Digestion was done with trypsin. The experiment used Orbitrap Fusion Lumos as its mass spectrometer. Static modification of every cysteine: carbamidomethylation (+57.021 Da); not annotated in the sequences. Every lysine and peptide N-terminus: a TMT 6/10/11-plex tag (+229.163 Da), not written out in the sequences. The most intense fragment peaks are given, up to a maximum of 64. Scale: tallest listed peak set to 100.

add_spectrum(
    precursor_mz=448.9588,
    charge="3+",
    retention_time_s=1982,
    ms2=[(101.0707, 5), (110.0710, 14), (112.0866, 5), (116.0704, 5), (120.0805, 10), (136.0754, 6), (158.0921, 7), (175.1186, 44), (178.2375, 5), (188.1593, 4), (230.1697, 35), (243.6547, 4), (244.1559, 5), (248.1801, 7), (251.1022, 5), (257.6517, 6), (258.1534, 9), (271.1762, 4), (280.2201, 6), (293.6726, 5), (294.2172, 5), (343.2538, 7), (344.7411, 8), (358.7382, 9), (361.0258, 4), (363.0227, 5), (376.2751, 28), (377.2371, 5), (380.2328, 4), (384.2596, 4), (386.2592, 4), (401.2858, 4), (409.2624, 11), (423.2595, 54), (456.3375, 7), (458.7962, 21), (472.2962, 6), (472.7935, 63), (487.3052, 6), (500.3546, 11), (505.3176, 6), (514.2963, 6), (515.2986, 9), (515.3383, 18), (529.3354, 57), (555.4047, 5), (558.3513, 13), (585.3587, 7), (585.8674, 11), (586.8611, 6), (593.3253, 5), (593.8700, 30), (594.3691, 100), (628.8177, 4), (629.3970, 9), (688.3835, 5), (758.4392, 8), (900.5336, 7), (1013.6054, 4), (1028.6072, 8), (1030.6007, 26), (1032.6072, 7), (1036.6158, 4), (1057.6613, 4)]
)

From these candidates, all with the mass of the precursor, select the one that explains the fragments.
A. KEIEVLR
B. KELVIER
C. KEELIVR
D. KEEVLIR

D; KEEVLIR. The b and y ions that match come to 8 for A, 6 for B, 8 for C and 11 for D.

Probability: 0.99
Peak assignments: immonium R-NH3 = 112.0866 | y1-NH3 = 158.0921 | y1 = 175.1186 | tag ion = 230.1697 | y2-NH3 = 271.1762 | b1 2+ = 294.2172 | b2 2+ = 358.7382 | y3-NH3 = 384.2596 | y3 = 401.2858 | b3 2+ = 423.2595 | b4 2+ = 472.7935 | y4 = 500.3546 | b5 2+ = 529.3354 | y5 = 629.3970 | y6 = 758.4392 | b5 = 1057.6613